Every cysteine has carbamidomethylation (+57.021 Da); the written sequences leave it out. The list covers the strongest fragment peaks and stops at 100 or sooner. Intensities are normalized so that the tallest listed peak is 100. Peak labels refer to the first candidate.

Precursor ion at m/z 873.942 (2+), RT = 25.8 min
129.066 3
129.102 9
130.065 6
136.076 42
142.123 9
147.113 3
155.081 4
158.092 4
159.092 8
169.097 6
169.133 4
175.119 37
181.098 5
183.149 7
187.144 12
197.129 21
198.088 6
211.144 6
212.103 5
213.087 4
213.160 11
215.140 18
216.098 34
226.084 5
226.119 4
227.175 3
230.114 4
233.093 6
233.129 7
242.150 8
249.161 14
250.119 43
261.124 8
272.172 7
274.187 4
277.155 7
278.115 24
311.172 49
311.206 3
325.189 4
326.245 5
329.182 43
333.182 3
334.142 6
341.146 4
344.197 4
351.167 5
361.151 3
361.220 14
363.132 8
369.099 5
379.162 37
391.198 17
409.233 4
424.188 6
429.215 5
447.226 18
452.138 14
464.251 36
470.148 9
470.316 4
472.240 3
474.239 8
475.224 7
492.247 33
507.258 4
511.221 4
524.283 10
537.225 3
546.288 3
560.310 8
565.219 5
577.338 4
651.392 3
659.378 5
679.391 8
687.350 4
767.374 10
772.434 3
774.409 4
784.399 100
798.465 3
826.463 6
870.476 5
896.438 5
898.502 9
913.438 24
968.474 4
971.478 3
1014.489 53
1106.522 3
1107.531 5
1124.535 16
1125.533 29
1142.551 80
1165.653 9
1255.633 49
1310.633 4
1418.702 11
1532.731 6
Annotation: 136.076 = Y immonium, 158.092 = y1-NH3, 175.119 = y1, 187.144 = a2, 197.129 = b2-H2O, 198.088 = internal-TN-H2O, 212.103 = internal-QT-H2O, 215.140 = b2, 216.098 = internal-TN, 230.114 = internal-QT, 233.129 = internal-PY-CO, 242.150 = internal-IQ, 249.161 = internal-YI-CO, 250.119 = internal-NY-CO, 261.124 = internal-PY, 274.187 = y2, 277.155 = internal-YI, 278.115 = internal-NY, 311.172 = b3-H2O, 329.182 = b3, 344.197 = y3-NH3, 361.151 = internal-TNY-H2O, 361.220 = y3, 379.162 = internal-TNY, 391.198 = internal-NYI, 424.188 = internal-PYY, 464.251 = a4, 472.240 = internal-IQTE, 474.239 = b4-H2O, 475.224 = b4-NH3, 492.247 = b4, 507.258 = y4-NH3, 511.221 = internal-PYYS, 524.283 = y4, 687.350 = y5, 767.374 = y6-NH3, 784.399 = y6, 913.438 = y7, 1014.489 = y8, 1124.535 = y9-H2O, 1125.533 = y9-NH3, 1142.551 = y9, 1255.633 = y10, 1418.702 = y11, 1532.731 = y12
Proposed peptides: {"ITNYIQTEPYYSVR": "almost certain, 99%"}
Modifications: none
Backbone bonds with an ion: 12 of 13
Organism: Nitrospira moscoviensis
Neutral mass: 1745.869 Da

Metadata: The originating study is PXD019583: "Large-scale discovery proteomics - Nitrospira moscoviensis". The analysed material came from Nitrospira moscoviensis. The sample: strain: M-1; genome: NZ_CP011801.1; material: cells; medium: NOB mineral salts medium with nitrite; setting: membrane bioreactor, steady state; extract: membrane protein fraction (DDM solubilised). Proteins were cut into peptides with trypsin. Data acquired on Q Exactive.